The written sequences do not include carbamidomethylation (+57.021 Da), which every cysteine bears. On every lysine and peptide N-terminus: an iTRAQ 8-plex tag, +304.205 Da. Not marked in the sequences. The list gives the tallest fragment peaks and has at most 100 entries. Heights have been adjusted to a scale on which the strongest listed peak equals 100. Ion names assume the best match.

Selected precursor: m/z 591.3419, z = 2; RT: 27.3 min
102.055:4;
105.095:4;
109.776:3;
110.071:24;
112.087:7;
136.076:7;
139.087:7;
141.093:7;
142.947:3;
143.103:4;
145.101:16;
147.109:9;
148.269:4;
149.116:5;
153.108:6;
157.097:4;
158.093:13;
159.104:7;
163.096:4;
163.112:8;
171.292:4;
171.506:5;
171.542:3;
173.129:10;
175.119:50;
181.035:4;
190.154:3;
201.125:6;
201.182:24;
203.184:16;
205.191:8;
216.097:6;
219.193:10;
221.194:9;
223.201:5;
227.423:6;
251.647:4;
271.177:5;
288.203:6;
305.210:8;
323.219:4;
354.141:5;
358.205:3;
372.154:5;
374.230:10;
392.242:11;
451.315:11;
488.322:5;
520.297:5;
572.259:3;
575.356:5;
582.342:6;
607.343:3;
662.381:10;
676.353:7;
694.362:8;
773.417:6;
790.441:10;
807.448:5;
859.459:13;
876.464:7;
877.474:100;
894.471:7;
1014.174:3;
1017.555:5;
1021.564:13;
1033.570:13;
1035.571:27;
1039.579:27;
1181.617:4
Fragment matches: {"175.119": "y1+", "288.203": "y2+", "488.322": "y4+", "575.356": "y5+", "662.381": "y6+", "790.441": "y7+", "392.242": "b1+", "520.297": "b2+", "607.343": "b3+", "694.362": "b4+", "807.448": "b5+", "894.471": "b6+", "158.093": "y1-NH3+", "271.177": "y2-NH3+", "358.205": "y3-NH3+", "773.417": "y7-NH3+", "676.353": "b4-H2O+", "876.464": "b6-H2O+", "877.474": "b6-NH3+", "582.342": "p-H2O++", "173.129": "int SL-CO", "201.125": "int SL", "216.097": "int QS", "112.087": "immonium R-NH3", "305.210": "intact tag"}
Leading candidate: SQSSLSLR (prob. 99%)
Modified residues: only the fixed ones
Elemental formula: C42[13C]7H88N15[15N]O17
Calculated mass: 1180.6719 Da
Mass error: -2.2 ppm
Cleavages seen: 7 of 7
Residues the ladder does not order: none

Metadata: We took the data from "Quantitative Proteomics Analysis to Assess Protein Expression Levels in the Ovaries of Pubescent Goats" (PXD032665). Organism(s): Capra hircus. Digested with trypsin. For these measurements the instrument was Q Exactive HF.